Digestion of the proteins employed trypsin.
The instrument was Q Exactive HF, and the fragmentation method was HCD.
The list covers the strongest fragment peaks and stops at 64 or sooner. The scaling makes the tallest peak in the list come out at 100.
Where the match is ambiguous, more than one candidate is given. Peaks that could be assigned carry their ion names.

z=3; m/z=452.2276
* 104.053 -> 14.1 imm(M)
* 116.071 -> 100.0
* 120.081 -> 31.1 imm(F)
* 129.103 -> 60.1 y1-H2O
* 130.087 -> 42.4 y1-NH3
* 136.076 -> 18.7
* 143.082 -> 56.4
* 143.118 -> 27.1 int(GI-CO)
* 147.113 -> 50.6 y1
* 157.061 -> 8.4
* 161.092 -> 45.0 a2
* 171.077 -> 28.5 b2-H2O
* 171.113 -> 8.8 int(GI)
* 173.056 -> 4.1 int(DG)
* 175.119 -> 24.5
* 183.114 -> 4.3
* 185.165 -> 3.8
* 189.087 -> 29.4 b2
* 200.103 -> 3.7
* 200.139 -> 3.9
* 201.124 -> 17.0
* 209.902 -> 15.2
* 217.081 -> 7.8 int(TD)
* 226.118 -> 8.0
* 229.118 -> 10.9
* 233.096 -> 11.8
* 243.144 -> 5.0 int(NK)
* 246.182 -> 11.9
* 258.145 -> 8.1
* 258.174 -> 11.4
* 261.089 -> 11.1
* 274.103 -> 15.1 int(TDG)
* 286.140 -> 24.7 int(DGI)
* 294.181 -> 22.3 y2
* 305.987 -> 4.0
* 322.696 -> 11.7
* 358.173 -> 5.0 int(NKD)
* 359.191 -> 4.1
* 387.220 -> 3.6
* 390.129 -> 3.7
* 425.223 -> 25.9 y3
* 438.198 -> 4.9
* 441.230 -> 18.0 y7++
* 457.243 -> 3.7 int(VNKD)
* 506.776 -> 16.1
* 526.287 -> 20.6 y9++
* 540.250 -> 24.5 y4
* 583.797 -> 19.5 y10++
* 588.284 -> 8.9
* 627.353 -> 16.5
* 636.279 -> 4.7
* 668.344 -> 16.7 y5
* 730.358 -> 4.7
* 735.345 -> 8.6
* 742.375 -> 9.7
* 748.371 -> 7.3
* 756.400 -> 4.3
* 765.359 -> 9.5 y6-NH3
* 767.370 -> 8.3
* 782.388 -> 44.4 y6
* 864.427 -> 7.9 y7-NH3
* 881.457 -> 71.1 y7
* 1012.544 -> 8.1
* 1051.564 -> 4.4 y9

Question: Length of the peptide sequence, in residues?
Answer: The peptide has 12 residues.

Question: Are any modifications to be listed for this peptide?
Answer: Modifications to report: none.

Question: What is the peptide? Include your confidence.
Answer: STDGIVNKDMFK
Match confidence: near certain, 99%

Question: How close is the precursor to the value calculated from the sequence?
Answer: Theory gives m/z 452.2272; the error is then +0.8 ppm.

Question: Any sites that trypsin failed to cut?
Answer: No cut occurred after K8, so the count is 1.